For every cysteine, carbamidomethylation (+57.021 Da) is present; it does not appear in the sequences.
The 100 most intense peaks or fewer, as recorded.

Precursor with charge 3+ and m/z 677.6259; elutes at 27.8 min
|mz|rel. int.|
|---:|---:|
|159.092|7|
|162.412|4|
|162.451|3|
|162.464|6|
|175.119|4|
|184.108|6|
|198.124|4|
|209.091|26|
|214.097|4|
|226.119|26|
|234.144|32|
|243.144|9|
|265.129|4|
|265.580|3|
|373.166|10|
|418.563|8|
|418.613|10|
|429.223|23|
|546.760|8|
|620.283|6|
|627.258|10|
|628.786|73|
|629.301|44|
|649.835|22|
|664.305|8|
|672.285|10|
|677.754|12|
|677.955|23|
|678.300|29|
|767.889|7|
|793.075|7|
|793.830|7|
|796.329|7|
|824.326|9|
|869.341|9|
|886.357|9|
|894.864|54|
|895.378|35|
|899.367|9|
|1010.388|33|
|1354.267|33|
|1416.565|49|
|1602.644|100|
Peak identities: 234.14 is y2, 824.33 is y9, 1010.39 is y11, 627.26 is y13²⁺, 1416.57 is y14, 1602.64 is y15, 894.86 is y16²⁺, 243.14 is b2, 429.22 is b3, 899.37 is b16²⁺, 886.36 is y16-NH3²⁺, 226.12 is b2-NH3, 373.17 is int. WW, 159.09 is imm(W)
Candidate sequences:
- NKWWYDKGECGSGGGDSK (0.90)
Chemical formula: C87H123N25O30S | Calculated mass: 2029.8588 Da | Mass error: -1.5 ppm | Matched intensity: 47% | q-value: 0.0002 | Observed mass: 2029.856 Da

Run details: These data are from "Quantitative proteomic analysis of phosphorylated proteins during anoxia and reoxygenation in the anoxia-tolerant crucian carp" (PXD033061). The sample under study is from Carassius carassius. The study asks how protein phosphorylation in the brain and liver of the anoxia-tolerant crucian carp changes during anoxia and reoxygenation. Fish were kept 5 days in normoxia, 5 days in anoxia, or 5 days in anoxia followed by 1 day of reoxygenation, and phosphopeptides were quantified label-free. This deposit holds only brain runs. Experimental condition: material: brain; extract: phosphopeptides (TiO2 enrichment). Digested with trypsin. The spectra were recorded on Q Exactive.